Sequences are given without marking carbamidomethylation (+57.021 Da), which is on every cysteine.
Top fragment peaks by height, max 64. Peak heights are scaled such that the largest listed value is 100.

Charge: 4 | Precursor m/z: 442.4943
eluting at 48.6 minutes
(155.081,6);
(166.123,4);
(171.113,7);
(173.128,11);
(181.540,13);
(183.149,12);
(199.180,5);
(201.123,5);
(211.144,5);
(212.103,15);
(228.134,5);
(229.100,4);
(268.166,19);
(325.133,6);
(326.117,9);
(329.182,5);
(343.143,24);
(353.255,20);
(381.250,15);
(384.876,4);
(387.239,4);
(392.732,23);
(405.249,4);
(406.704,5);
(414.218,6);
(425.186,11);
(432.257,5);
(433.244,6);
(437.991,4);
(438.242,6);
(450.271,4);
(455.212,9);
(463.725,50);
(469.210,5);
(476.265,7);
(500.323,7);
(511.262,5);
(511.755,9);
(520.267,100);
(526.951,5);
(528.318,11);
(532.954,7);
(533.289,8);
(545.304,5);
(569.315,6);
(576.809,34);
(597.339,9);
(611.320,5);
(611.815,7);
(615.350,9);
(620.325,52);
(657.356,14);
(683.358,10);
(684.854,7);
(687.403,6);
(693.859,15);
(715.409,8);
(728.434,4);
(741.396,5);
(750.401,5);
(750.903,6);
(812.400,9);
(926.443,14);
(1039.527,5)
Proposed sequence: LGPLFSLLNENHREK - 99%
Elemental formula: C79H127N23O23
Calculated mass: 1765.9475 Da
Error: +0.3 ppm
Explained intensity: 74%
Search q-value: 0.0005
Species: Homo sapiens
Stretches of unproven order: L1-G2, R13-K15
Interpreted peaks: 432.257 y3, 569.315 y4, 683.358 y5, 812.400 y6, 406.704 y6²⁺, 926.443 y7, 463.725 y7²⁺, 1039.527 y8, 520.267 y8²⁺, 576.809 y9²⁺, 384.876 y9³⁺, 620.325 y10²⁺, 693.859 y11²⁺, 750.401 y12²⁺, 532.954 y13³⁺, 171.113 b2, 268.166 b3, 381.250 b4, 528.318 b5, 615.350 b6, 728.434 b7, 455.212 y7-NH3²⁺, 511.262 y8-H2O²⁺, 511.755 y8-NH3²⁺, 611.320 y10-H2O²⁺, 611.815 y10-NH3²⁺, 684.854 y11-H2O²⁺, 741.396 y12-H2O²⁺, 597.339 b6-H2O, 353.255 a4, 500.323 a5, 437.991 parent-H2O⁴⁺, 155.081 int GP, 173.128 int SL-CO, 183.149 int PL-CO, 201.123 int SL, 211.144 int PL, 228.134 int LN, 438.242 parent-H2O⁴⁺ M+1, 533.289 y13³⁺ M+1, 750.903 y12²⁺ M+1

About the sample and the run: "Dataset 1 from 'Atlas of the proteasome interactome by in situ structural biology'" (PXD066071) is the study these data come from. The sample was obtained from Homo sapiens. The peptides come from proteins digested with trypsin. Measured on Orbitrap Eclipse.